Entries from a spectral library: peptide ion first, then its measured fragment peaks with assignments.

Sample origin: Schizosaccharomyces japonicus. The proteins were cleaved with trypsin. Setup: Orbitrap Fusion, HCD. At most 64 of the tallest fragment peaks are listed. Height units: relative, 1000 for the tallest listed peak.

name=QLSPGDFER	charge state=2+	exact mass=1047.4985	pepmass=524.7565
M/Z|I|assignment
100.1335|35|
108.2595|37|
114.0400|50|
143.1167|56|
144.2735|48|
173.4761|560|
196.1438|96|
197.1281|84|
209.7721|54|
214.1552|151|a2
224.1406|141|b2-H2O
242.1483|94|b2
311.1718|105|b3-H2O
312.1573|90|b3-NH3
314.5543|61|
329.1829|91|b3
360.6691|528|y6++
404.1848|111|y7++
445.4510|60|
451.2291|172|y3
468.1705|56|
506.7466|71|
507.2444|151|
515.7507|397|p-H2O++
516.2522|468|p-H2O++ isotope
623.2787|320|y5
720.3320|1000|y6
789.3547|76|y7-H2O
807.3614|993|y7
878.4291|162|
Posterior probability: 99%